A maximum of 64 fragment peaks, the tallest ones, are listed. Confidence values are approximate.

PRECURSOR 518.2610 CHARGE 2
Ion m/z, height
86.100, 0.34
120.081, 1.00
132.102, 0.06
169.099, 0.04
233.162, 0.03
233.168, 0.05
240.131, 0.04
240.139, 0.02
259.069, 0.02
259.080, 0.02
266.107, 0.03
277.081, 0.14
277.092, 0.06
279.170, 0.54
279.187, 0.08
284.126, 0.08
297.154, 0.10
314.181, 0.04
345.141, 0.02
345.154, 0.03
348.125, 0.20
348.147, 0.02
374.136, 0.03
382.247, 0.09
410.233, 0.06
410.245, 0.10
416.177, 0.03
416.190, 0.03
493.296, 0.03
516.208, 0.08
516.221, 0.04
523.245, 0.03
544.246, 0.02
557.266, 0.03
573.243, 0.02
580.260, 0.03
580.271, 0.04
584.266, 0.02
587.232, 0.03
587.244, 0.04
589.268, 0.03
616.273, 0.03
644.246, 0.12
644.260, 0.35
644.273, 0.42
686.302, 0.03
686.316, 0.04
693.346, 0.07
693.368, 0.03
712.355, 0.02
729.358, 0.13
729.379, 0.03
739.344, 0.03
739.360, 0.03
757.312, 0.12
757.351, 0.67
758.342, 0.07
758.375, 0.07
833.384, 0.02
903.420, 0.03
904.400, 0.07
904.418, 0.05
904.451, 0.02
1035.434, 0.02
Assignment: M[+15.9949]EAPAAGLFL
Confidence: secure
Elemental formula: C47H74N10O14S | Error: -3.1 ppm | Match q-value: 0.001 | Species: Homo sapiens | Precursor neutral mass: 1034.507 Da | Order not fixed by the main ion series: M1-E2, P4-A5
Marked peaks:
132.102 y1+
279.170 y2+
277.081 b2+
348.125 b3+
516.208 b5+
587.244 b6+
644.273 b7+
757.351 b8+
904.418 b9+
259.080 b2-H2O+
284.126 b3-CH4SO+
523.245 b6-CH4SO+
580.271 b7-CH4SO+
693.346 b8-CH4SO+
739.344 b8-H2O+
616.273 a7+
729.358 a8+
169.099 AP internal
240.131 APA internal
297.154 PAAG internal
410.233 PAAGL internal
120.081 immonium F
758.342 b8+ 13C

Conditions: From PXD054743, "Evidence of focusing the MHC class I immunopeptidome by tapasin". Sample from Homo sapiens. Conditions of this sample: strain: LCL 721.220; material: B-lymphoblast cell line; genotype: HLA-B*44:05 W147A mutant with tapasin; extract: MHC class I immunoaffinity purified peptides, acid eluted; fraction: 3. Protease treatment was omitted before the peptides were measured. Instrument for these spectra: TripleTOF 5600.